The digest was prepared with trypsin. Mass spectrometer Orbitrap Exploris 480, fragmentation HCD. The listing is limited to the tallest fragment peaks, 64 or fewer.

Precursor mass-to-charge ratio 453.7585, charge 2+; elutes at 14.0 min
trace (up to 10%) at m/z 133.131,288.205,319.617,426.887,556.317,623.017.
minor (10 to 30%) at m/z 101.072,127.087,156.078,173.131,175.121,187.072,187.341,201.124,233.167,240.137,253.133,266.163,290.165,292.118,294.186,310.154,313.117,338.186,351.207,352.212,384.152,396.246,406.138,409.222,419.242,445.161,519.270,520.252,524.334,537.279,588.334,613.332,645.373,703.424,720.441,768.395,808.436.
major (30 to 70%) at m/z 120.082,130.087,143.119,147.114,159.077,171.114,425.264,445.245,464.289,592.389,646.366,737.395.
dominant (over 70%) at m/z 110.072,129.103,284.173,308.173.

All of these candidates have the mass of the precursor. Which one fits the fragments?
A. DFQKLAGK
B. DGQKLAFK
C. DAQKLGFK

Option C, DAQKLGFK. b and y ion matches: 2 for A, 4 for B and 10 for C.

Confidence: high
Annotated peaks: {"y1": 147.114, "y2": 294.186, "y3": 351.207, "y4": 464.289, "y5": 592.389, "y6": 720.441, "y7++": 396.246, "b2": 187.072, "b5": 556.317, "b6": 613.332, "y1-H2O": 129.103, "y1-NH3": 130.087, "y6-NH3": 703.424, "y6-NH3++": 352.212, "a2": 159.077, "prec-NH3++": 445.245, "immonium Q": 101.072, "immonium F": 120.082}